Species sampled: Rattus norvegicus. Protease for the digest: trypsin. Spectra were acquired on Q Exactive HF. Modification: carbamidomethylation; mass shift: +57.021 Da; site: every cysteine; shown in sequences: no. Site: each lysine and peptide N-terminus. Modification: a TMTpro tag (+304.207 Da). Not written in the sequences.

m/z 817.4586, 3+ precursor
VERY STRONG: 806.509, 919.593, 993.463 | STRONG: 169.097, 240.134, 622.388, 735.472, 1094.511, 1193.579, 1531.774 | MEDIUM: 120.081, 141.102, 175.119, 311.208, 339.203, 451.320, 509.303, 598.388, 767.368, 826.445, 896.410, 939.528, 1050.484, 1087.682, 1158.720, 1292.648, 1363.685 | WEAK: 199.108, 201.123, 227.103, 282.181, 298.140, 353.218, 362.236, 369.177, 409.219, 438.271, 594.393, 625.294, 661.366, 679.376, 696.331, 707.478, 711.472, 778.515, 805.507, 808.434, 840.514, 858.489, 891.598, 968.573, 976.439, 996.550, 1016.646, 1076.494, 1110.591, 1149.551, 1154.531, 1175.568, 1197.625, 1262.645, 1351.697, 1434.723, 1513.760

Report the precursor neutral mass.
That works out to 2449.354 Da: (m/z − 1.00728) × 3.

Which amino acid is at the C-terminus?
Residue: arginine (R).

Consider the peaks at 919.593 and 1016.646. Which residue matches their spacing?
For a gap of 97.053, the match is proline (P), with residue mass 97.053.

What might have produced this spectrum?
  GFLLALPAAVVTPEAASEAYR (secure)

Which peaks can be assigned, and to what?
120.08 [imm F], 141.10 [internal PA-CO], 169.10 [internal PA], 175.12 [y1], 199.11 [internal TP], 201.12 [internal VT], 227.10 [internal PE], 240.13 [internal PAA], 282.18 [internal ALP], 298.14 [internal PEA], 339.20 [internal PAAV], 353.22 [internal ALPA], 362.24 [b1], 369.18 [internal PEAA], 409.22 [y3], 438.27 [internal PAAVV], 509.30 [b2], 594.39 [a3], 622.39 [b3], 625.29 [y5], 696.33 [y6], 707.48 [a4], 735.47 [b4], 767.37 [y7], 778.52 [a5], 806.51 [b5], 891.60 [a6], 896.41 [y8], 919.59 [b6], 976.44 [y9-NH3], 993.46 [y9], 1016.65 [b7], 1076.49 [y10-H2O], 1087.68 [b8], 1094.51 [y10], 1158.72 [b9], 1175.57 [y11-H2O], 1193.58 [y11], 1292.65 [y12], 1363.69 [y13], 1434.72 [y14], 1513.76 [y15-H2O], 1531.77 [y15]

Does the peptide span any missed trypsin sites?
The peptide contains none.

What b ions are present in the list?
b1, b2, b3, b4, b5, b6, b7, b8 and b9.